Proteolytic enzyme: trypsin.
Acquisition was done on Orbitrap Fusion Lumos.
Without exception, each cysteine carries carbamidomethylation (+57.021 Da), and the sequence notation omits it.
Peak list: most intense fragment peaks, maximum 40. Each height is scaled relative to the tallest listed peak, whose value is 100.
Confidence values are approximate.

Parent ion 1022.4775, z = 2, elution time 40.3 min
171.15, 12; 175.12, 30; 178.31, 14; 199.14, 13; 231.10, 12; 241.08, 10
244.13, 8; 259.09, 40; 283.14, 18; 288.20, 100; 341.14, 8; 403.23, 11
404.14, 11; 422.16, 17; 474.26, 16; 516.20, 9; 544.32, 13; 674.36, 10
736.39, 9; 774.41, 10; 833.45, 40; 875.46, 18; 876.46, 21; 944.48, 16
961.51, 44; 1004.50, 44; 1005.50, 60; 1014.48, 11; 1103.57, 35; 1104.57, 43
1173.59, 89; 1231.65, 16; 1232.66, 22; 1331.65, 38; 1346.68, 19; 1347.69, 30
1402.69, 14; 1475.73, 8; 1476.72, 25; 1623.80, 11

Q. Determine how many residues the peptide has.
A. Peptide length = 16 residues.

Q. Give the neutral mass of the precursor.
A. (m/z − 1.00728) × 2 = 2042.940 Da.

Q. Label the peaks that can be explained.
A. y1 175.12; y2 288.20; y4 544.32; y6 774.41; y7 875.46; y8 1004.50; y9 1103.57; y10 1231.65; y11 1346.68; y12 1475.73; b2 259.09; b3 422.16; b2-H2O 241.08; b3-H2O 404.14; a2 231.10; y7 13C 876.46; y9 13C 1104.57; y10 13C 1232.66; y11 13C 1347.69

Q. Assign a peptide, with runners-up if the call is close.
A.
1. EEYFEDKVETTEQQIR (99%)

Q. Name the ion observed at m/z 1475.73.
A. m/z 1475.73 is due to y12, that is, the last 12 residues (EDKVETTEQQIR), charge 1+.

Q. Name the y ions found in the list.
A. y1, y2, y4, y6, y7, y8, y9, y10, y11 and y12.

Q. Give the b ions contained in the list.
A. b2 and b3.